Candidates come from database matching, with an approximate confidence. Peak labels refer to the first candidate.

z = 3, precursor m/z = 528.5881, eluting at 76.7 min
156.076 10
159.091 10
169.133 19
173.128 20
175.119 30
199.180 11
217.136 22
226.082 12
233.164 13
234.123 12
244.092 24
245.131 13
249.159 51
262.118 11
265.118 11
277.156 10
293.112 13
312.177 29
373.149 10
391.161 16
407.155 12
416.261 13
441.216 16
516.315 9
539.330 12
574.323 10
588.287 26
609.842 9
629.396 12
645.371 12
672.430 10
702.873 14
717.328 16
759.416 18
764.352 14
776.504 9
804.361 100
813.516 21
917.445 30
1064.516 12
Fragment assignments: 175.119 is y1 +R, 312.177 is y2 +H, 441.216 is y3 +E, 588.287 is y4 +F, 717.328 is y5 +E, 804.361 is y6 +S, 917.445 is y7 +I, 1064.516 is y8 +F, 277.156 is b2 +LY, 249.159 is a2, 226.082 is int. EN-H2O, 234.123 is int. NF-CO, 244.092 is int. EN, 262.118 is int. NF, 265.118 is int. YE-CO, 293.112 is int. YE, 373.149 is int. ENF-H2O, 391.161 is int. ENF, 407.155 is int. YEN
Likeliest peptide: LYENFISEFEHR
Est. probability: 99%
Modifications: none | Elemental formula: C73H102N18O22 | Calculated mass: 1582.7416 Da | Mass error: +0.5 ppm | Bonds covered: 9 of 11 | Source protein: 26S proteasome non-ATPase regulatory subunit 13 (PSMD13, Q9UNM6) | Position in protein: 59-70 | Protein's organism: Homo sapiens | Measured neutral mass: 1582.742 Da | Order taken from the database: L1-Y2, E3-N4

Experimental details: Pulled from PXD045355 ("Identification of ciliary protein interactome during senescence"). The sample originates from Homo sapiens. The sample: strain: RPTEC/TERT1; material: renal proximal tubular epithelial cells; genotype: APEX2 only; extract: streptavidin enrichment of biotinylated proteins. The proteins were cleaved with trypsin. The instrument used was Q Exactive.